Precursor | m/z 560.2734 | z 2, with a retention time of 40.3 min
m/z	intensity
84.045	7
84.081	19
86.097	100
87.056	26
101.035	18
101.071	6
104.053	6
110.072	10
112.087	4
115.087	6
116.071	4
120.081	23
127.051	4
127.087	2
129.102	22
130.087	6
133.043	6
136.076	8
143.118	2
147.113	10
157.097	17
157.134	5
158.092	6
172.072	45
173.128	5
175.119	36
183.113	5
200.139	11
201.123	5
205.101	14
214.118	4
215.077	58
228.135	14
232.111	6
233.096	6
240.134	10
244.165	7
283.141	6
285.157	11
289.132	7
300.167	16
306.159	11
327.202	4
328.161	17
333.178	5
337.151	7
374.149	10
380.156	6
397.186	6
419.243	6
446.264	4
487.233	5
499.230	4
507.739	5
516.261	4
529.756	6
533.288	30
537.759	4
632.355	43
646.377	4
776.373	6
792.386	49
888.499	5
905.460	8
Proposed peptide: [+43.0058]-GNLC[+57.0215]VNLMR (prob. 99%)
PTMs: carbamylation on the N-terminus and carbamidomethylation on C4
Formula: C44H78N16O14S2
Matched intensity: 59%
From protein: Complement C1q subcomponent subunit B (C1QB, P02746)
Taxon: Homo sapiens
Precursor neutral mass: 1118.532 Da
Order not shown by the fragments: none
Peaks accounted for: y1 175.12 | y2 306.16 | y3 419.24 | y4 533.29 | y5 632.36 | y6 792.39 | b1 101.04 | b2 215.08 | b3 328.16 | y1-NH3 158.09 | y2-NH3 289.13 | y4-NH3 516.26 | a3 300.17 | int(NL-CO) 200.14 | int(VN) 214.12 | int(NL) 228.14 | int(VNL) 327.20 | int(C[+57.0215]VN) 374.15 | int(NLC[+57.0215]V) 487.23 | L/I immonium 86.10 | N immonium 87.06 | M immonium 104.05 | R-NH3 immonium 112.09 | C(cam) immonium 133.04

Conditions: The sample analysed here came from Homo sapiens. The protease here was trypsin. Frag. method: HCD.